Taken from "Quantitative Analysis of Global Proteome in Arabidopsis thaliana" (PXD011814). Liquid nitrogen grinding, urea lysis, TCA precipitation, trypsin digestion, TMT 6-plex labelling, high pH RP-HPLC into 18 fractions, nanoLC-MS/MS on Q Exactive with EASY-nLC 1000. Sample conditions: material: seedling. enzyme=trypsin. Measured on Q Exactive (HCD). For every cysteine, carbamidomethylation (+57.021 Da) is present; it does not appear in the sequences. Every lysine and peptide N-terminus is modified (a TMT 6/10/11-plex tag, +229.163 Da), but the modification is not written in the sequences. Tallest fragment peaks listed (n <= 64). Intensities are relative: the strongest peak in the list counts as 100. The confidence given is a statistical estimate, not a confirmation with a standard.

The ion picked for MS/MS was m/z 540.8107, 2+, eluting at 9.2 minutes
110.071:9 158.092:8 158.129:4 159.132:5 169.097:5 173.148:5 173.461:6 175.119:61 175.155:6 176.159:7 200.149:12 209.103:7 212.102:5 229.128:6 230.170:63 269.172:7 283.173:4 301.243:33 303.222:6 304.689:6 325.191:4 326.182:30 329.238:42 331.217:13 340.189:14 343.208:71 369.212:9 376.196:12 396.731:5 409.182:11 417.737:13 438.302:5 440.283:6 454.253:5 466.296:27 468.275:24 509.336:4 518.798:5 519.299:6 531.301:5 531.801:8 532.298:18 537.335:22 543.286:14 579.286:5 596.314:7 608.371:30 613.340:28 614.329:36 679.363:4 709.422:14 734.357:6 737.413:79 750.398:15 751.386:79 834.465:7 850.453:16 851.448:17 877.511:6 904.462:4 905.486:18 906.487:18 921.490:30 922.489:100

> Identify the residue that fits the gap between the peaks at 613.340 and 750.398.
The interval measures 137.058 and matches histidine (H), residue mass 137.059.

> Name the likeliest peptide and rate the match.
THPNINR
Confidence: very strong, 99%

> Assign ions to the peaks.
intact tag 230.170; y1+ 175.119; y5+ 613.340; b2+ 468.275; a3+ 537.335; precursor-NH3++ 532.298; y6+ 750.398; b4++ 340.189; b1+ 331.217; immonium H 110.071; precursor-H2O++ 531.801; y1-NH3+ 158.092; y5-NH3+ 596.314; a2+ 440.283; a1+ 303.222; b5++ 396.731

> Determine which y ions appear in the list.
y1, y5 and y6.